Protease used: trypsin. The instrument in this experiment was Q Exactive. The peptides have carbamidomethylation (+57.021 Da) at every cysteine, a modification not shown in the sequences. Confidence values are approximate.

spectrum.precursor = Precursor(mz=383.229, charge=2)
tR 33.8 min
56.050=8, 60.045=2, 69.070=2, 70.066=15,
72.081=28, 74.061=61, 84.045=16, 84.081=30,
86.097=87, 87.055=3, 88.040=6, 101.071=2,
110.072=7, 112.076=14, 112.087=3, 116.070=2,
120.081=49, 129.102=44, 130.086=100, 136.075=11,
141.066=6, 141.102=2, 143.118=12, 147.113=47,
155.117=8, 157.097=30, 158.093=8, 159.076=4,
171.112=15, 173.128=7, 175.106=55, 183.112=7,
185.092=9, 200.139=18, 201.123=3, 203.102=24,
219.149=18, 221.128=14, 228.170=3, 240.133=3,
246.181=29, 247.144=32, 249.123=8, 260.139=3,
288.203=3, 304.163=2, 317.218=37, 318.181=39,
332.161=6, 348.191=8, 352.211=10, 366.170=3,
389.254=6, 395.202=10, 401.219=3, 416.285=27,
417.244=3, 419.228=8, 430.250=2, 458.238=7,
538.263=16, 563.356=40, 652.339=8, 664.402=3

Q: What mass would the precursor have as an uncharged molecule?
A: In daltons, 764.443, from (m/z − 1.00728) × 2.

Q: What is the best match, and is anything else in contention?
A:
1. TTFVAVK | 0.99

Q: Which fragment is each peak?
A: imm(V) = 72.08, a1+ = 74.06, imm(K-NH3) = 84.08, imm(F) = 120.08, y1-H2O+ = 129.10, y1-NH3+ = 130.09, int(VA-CO) = 143.12, y1+ = 147.11, int(VA) = 171.11, a2+ = 175.11, b2-H2O+ = 185.09, b2+ = 203.10, int(FV-CO) = 219.15, int(TF-CO) = 221.13, y2-H2O+ = 228.17, y2+ = 246.18, int(FV) = 247.14, int(TF) = 249.12, y3+ = 317.22, int(FVA) = 318.18, b3-H2O+ = 332.16, int(TFV) = 348.19, y4+ = 416.29, int(TFVA) = 419.23, y5+ = 563.36, y6+ = 664.40